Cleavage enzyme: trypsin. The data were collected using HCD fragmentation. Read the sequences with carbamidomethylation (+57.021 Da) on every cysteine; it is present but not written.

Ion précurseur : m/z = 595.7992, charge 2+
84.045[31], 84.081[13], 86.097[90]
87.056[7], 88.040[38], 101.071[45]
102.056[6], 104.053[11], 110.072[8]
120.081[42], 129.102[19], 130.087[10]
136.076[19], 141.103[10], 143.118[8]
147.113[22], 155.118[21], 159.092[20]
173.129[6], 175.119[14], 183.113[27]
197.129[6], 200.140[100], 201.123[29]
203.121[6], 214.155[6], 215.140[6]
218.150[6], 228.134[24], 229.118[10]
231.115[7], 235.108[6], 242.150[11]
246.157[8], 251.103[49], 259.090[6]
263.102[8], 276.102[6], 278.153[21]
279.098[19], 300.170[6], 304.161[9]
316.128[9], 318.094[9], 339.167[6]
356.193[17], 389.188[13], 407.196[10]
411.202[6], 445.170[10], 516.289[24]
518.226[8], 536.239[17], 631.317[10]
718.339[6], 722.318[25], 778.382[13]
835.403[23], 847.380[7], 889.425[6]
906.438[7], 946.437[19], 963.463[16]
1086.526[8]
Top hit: NLQLWEEMK
Probability correct: 0.99
Chemical formula: C53H83N13O16S | Calculated monoisotopic mass: 1189.5801 Da | Precursor mass error: +3.1 ppm | Bond coverage: 7 of 8 | Precursor neutral mass: 1189.584 Da | Stretches of unproven order: N1-L2
Peak assignments: 84.045 -> E-H2O immonium, 84.081 -> K-NH3 immonium, 86.097 -> L/I immonium, 87.056 -> a1, 101.071 -> Q immonium, 102.056 -> E immonium, 104.053 -> M immonium, 129.102 -> y1-H2O, 130.087 -> y1-NH3, 147.113 -> y1, 159.092 -> W immonium, 200.140 -> a2, 214.155 -> internal-LQ-CO, 228.134 -> b2, 242.150 -> internal-LQ, 278.153 -> y2, 300.170 -> internal-LW, 316.128 -> internal-WE, 339.167 -> b3-NH3, 356.193 -> b3, 389.188 -> y3-H2O, 407.196 -> y3, 445.170 -> internal-WEE, 518.226 -> y4-H2O, 536.239 -> y4, 722.318 -> y5, 835.403 -> y6, 946.437 -> y7-NH3, 963.463 -> y7
Likely co-fragmented peptide: FDSDDVTVQFDGVNAR (3+), giving 175.119 -> y1, 246.157 -> y2, 263.102 -> b2, 516.289 -> y5, 631.317 -> y6, 778.382 -> y7, 906.438 -> y8